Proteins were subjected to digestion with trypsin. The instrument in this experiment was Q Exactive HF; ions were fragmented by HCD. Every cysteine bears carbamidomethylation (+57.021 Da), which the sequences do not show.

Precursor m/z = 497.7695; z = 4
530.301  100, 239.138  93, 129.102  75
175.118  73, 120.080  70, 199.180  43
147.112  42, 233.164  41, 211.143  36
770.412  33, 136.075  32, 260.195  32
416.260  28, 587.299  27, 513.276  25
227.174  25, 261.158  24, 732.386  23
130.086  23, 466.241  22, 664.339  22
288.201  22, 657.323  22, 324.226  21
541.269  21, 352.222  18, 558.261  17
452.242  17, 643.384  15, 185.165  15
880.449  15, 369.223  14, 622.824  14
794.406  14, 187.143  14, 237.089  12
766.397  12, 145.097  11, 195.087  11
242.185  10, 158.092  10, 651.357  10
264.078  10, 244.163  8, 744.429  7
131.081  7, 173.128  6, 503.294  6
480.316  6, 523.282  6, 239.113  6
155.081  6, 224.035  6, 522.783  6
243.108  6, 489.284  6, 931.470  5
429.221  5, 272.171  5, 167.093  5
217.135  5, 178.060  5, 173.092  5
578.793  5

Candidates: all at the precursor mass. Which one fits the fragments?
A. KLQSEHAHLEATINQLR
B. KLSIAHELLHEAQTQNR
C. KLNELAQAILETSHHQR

Option: A; peptide: KLQSEHAHLEATINQLR. Matched ions (b and y): 14 for A, 2 for B and 3 for C.

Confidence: firm
Peak assignments: y1-NH3 at 158.092 | y1 at 175.118 | b2 at 242.185 | y2 at 288.201 | y3 at 416.260 | b8^2 at 466.241 | y4-NH3 at 513.276 | b9^2 at 522.783 | b9^2 iso1 at 523.282 | y4 at 530.301 | b10-NH3^2 at 578.793 | b10^2 at 587.299 | b11^2 at 622.824 | y5 at 643.384 | b12-H2O^2 at 664.339 | y6 at 744.429 | y13^2 at 766.397 | b7 at 794.406 | b8 at 931.470